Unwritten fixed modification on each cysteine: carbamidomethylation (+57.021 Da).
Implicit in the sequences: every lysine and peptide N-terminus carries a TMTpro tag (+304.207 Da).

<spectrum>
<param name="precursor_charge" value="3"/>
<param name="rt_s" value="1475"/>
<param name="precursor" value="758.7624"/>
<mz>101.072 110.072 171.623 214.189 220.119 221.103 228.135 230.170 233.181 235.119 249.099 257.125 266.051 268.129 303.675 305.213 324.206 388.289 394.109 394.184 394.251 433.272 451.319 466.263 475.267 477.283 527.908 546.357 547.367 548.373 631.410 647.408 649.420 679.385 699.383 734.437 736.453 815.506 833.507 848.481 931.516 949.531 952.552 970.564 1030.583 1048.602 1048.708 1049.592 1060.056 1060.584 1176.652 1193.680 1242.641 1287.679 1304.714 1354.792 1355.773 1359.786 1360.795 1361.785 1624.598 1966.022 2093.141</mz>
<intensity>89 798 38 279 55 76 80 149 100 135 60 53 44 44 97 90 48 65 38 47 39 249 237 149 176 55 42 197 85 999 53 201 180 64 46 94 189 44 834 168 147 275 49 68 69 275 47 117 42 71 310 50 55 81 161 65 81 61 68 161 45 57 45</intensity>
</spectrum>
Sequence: QLTSNTVQQHPSTPK
Est. probability: 99%
Modifications: only the fixed ones | Calculated monoisotopic mass: 2273.2625 Da | Precursor error: +1.3 ppm | Share of listed intensity explained: 69% | Protein match: Nuclear factor of activated T-cells 5 (NFAT5, O94916) | Location: 123-137 | Species: Homo sapiens | Observed mass: 2273.265 Da | Order not fixed by the main ion series: none
Fragment annotation: 101.072 (Imm-Q), 110.072 (Imm-H), 228.135 (int(VQ)), 235.119 (int(HP)), 257.125 (int(QQ)), 305.213 (intact tag), 394.184 (int(QQH)), 433.272 (b1), 451.319 (y1), 546.357 (b2), 548.373 (y2), 631.410 (y3-H2O), 647.408 (b3), 649.420 (y3), 734.437 (b4), 736.453 (y4), 833.507 (y5), 848.481 (b5), 931.516 (b6-H2O), 949.531 (b6), 952.552 (y6-H2O), 970.564 (y6), 1030.583 (b7-H2O), 1048.602 (b7), 1176.652 (b8), 1287.679 (b9-NH3), 1304.714 (b9)

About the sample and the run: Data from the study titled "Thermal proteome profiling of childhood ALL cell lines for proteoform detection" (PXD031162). Taxon: Homo sapiens. Conditions of this sample: material: cells; health: childhood B cell precursor acute lymphoblastic leukemia; extract: soluble protein after heat treatment; fraction: 56. Protein cleavage by trypsin. Data were collected with HCD fragmentation on Q Exactive HF.